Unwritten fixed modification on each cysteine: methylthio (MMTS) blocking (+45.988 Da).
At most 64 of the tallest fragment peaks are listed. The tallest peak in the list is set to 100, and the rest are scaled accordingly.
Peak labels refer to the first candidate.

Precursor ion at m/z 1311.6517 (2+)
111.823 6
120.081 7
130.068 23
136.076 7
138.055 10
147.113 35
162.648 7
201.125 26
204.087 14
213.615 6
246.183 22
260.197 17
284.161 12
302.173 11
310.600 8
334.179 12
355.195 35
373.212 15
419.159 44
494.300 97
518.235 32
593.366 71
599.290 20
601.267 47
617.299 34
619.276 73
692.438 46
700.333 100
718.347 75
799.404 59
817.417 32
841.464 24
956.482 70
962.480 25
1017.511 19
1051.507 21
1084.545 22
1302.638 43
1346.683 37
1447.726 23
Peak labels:
147.113  y(1)
246.183  y(2)
1017.511  y(9)
841.464  b(8)
956.482  b(9)
1084.545  b(10)
1346.683  b(12)
1447.726  b(13)
1302.638  precursor-H2O++
373.212  int. TGTI
136.076  immonium Y
Matches:
1) RAEVSNAIDQYVTGTIGEDEDLVK (prob. 90%)
PTMs: none; Formula: C111H180N30O43; Precursor mass error: +2.6 ppm; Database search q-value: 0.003; Residues whose order the peaks leave open: R1-I8, Y11-V12, G14-T15, I16-L22

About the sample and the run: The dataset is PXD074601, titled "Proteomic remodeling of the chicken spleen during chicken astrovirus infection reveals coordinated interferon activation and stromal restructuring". The sample was taken from Gallus gallus. Sample details: strain: specific-pathogen-free White Leghorn; material: spleen; time: 4 days post-infection. Digestion protease: trypsin. MS/MS acquired on Q Exactive.